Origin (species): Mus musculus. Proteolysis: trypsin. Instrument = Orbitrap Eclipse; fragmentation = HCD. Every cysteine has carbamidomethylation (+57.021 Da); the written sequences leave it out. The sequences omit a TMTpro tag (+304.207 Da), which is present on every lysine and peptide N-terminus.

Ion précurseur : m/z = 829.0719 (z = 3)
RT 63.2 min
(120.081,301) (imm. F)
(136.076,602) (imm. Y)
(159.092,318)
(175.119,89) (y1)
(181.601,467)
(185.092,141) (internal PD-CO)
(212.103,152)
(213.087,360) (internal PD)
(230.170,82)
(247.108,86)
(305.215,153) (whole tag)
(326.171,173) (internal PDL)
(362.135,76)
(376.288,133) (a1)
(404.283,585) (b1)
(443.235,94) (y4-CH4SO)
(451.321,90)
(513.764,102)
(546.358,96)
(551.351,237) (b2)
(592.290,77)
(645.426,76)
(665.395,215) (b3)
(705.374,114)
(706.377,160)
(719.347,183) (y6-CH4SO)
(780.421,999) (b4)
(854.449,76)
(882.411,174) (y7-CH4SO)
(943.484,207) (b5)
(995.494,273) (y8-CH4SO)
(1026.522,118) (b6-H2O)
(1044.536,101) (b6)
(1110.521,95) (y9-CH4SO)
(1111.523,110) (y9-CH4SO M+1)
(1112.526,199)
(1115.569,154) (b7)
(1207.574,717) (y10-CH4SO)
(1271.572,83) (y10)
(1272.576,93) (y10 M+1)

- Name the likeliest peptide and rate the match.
  VFNDYTAVPDLYFENAM(+15.99)R
Confidence: 99%
Other contenders: none in contention

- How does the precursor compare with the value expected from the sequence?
  Calculated m/z 829.0725 implies an error of -0.7 ppm.